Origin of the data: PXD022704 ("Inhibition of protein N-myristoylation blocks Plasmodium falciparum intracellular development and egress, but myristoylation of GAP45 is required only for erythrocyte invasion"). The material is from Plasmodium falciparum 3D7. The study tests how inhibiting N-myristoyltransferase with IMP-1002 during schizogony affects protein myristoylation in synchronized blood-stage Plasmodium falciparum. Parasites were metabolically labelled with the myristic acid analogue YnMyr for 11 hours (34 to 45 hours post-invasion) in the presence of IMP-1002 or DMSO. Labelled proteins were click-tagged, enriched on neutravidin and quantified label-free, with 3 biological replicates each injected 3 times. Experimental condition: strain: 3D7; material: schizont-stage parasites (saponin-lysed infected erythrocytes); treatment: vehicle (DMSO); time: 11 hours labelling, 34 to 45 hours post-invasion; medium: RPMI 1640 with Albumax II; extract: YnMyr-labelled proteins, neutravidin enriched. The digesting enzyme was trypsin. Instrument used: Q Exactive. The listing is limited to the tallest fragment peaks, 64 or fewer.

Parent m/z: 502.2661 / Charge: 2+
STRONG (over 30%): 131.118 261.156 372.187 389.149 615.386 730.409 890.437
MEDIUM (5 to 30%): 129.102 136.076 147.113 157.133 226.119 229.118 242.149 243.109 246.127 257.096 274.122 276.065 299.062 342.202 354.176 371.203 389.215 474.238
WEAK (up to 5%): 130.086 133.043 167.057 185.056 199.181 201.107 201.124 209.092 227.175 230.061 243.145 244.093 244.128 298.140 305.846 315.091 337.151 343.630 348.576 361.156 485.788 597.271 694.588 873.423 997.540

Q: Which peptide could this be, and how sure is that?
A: IC(cam)DLIQNK
Confidence: 99%

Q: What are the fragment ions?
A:
- 147.113: y1
- 261.156: y2
- 389.215: y3
- 615.386: y5
- 730.409: y6
- 890.437: y7
- 274.122: b2
- 389.149: b3
- 129.102: y1-H2O
- 130.086: y1-NH3
- 243.145: y2-H2O
- 244.128: y2-NH3
- 371.203: y3-H2O
- 372.187: y3-NH3
- 246.127: a2
- 361.156: a3
- 199.181: LI-CO internal
- 201.124: DL-CO internal
- 227.175: LI internal
- 229.118: DL internal
- 242.149: IQ internal
- 243.109: QN internal
- 276.065: C(cam)D internal
- 342.202: DLI internal
- 133.043: Imm-C(cam)

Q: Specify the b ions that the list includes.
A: b2 and b3.

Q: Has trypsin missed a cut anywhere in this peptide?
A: Missed cleavages: none.

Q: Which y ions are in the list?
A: y1, y2, y3, y5, y6 and y7.

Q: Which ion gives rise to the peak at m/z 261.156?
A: Peak m/z 261.156 -> y2: the last 2 residues (NK), charge 1+.